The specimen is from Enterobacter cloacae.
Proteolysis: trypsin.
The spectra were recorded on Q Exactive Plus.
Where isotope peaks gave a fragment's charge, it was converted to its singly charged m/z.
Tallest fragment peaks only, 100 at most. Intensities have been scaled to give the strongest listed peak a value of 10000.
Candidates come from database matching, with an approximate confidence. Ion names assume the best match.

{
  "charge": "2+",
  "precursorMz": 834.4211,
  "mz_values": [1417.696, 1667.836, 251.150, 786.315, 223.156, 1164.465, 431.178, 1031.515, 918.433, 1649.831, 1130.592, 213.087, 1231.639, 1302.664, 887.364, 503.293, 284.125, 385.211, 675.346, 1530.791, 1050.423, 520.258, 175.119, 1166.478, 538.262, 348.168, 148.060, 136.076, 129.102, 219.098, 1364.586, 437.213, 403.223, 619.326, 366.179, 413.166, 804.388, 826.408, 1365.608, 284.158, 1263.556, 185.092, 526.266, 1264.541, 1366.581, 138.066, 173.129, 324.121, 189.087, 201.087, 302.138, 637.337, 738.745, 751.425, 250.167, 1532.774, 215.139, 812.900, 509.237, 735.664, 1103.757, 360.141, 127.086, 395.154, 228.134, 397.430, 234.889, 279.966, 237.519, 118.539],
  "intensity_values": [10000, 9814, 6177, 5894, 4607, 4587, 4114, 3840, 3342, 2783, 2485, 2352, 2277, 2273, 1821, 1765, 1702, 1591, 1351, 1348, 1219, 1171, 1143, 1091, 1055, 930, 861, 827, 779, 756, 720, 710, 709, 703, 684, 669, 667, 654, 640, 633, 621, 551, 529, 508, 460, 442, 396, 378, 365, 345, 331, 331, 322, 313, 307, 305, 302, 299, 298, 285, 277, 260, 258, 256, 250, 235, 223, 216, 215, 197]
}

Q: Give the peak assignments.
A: {"y13": 1417.696, "prec": 1667.836, "b2": 251.150, "a2": 223.156, "y9": 1031.515, "y8": 918.433, "y10": 1130.592, "y11": 1231.639, "y12": 1302.664, "y4": 503.293, "y6": 675.346, "y14": 1530.791, "b5-H2O": 520.258, "y1": 175.119, "b5": 538.262, "b3-H2O": 348.168, "b4": 437.213, "b6-H2O": 619.326, "b3": 366.179, "y7": 804.388, "b6": 637.337, "internal IN": 228.134}

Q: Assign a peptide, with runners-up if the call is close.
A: HLN(deam)ATVINEGDINTR
Assignment confidence: 0.99
Competing matches: n/a